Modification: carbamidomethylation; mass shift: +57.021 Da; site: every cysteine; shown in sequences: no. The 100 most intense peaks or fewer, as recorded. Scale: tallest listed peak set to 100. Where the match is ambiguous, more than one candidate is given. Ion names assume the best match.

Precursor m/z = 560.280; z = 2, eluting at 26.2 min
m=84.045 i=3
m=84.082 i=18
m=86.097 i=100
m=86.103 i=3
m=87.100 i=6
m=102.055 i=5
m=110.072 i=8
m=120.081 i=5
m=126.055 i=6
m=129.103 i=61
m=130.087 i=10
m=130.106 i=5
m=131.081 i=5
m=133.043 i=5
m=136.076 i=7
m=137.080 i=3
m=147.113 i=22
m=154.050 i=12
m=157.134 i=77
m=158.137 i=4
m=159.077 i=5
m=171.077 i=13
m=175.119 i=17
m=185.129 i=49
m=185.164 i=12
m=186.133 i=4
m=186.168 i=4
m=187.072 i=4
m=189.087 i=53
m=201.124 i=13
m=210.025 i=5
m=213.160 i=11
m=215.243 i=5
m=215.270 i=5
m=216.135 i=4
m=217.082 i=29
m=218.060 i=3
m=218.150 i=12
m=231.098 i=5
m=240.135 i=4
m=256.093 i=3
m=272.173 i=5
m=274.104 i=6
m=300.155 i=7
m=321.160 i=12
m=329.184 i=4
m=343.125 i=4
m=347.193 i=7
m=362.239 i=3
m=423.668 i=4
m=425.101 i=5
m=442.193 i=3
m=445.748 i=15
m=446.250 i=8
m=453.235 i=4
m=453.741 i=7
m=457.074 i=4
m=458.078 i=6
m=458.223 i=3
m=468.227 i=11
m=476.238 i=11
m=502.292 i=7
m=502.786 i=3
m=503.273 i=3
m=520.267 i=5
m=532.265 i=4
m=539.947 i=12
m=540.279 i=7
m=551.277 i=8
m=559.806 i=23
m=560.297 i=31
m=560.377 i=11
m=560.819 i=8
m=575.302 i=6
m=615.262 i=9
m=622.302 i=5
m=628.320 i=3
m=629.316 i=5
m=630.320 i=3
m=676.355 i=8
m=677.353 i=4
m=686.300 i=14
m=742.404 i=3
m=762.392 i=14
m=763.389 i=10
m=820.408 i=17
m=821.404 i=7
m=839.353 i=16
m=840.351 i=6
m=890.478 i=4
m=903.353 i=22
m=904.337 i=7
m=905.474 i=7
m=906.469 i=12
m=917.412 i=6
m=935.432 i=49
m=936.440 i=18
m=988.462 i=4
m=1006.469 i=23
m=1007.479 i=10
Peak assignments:
ion	m/z
y1 +K	147.113
y2 +A	218.150
y3 +E	347.193
y4 +E	476.238
y5 +V	575.302
y6 +T	676.355
y8 +GS	820.408
y9 +D	935.432
y10 +A	1006.469
b2 +LA	185.129
b3 +D	300.155
y1-H2O	129.103
y1-NH3	130.087
y2-NH3	201.124
y3-H2O	329.184
y4-H2O	458.223
y9-H2O	917.412
y10-H2O	988.462
a2	157.134
p-H2O^2	551.277
int(AD-CO)	159.077
int(ST-H2O)	171.077
int(AD)	187.072
int(ST)	189.087
imm(E-H2O)	84.045
imm(K-NH3)	84.082
imm(L/I)	86.097
imm(E)	102.055
imm(L/I) iso1	87.100
y1-H2O iso1	130.106
a2 iso1	158.137
b2 iso1	186.133
y6 iso1	677.353
y8 iso1	821.404
y9 iso1	936.440
y10 iso1	1007.479
Leading candidate: LADGSTVEEAK, firm, 99%
PTMs: none
Theoretical neutral mass: 1118.5455 Da
Backbone bonds with an ion: 9 of 10
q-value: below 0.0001
Residues whose order the peaks leave open: G4-S5

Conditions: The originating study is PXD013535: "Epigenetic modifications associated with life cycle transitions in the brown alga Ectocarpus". Organism: Ectocarpus siliculosus. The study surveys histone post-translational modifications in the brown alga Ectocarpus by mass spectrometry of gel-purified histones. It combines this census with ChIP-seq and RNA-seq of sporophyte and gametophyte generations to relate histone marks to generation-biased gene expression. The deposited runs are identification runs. Experimental condition: strain: Ec32; material: histones from isolated nuclei; extract: acid-extracted histones, SDS-PAGE gel band, protease digest. Cleaved with trypsin. Recorded with HCD fragmentation (instrument: Q Exactive HF-X).